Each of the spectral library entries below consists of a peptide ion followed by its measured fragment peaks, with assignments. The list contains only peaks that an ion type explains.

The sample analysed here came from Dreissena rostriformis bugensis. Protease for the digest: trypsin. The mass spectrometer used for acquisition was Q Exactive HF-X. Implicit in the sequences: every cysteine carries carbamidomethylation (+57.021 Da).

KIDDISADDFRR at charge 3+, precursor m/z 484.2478
```
112.087 (78) R-NH3 immonium
120.081 (335) F immonium
129.113 (67) R immonium
159.077 (66) internal SA
175.119 (404) y1
201.123 (159) internal IS
231.062 (69) internal DD
239.648 (717) y3²⁺
242.187 (64) b2
297.162 (410) y4²⁺
316.152 (63) internal DIS
344.145 (294) internal IDD
433.709 (184) y7²⁺
461.261 (89) y3-NH3
478.569 (177) p-NH3³⁺
490.251 (782) y8²⁺
547.765 (561) y9²⁺
593.316 (78) y4
596.765 (67) y10-NH3²⁺
605.279 (999) y10²⁺
661.820 (732) y11²⁺
691.310 (62) y5-NH3
762.354 (97) y6-NH3
848.396 (63) y7-H2O
849.389 (228) y7-NH3
```
Reliability: very strong, 99%

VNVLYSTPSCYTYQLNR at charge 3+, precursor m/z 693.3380
```
133.043 (146) C(cam) immonium
136.076 (837) Y immonium
175.119 (345) y1
186.124 (192) a2
214.118 (999) b2
289.160 (201) y2
313.187 (571) b3
402.245 (257) y3
530.304 (309) y4
794.413 (590) y6
957.473 (392) y7
1117.515 (216) y8
1204.537 (149) y9
1301.584 (203) y10
```
Reliability: very strong, 99%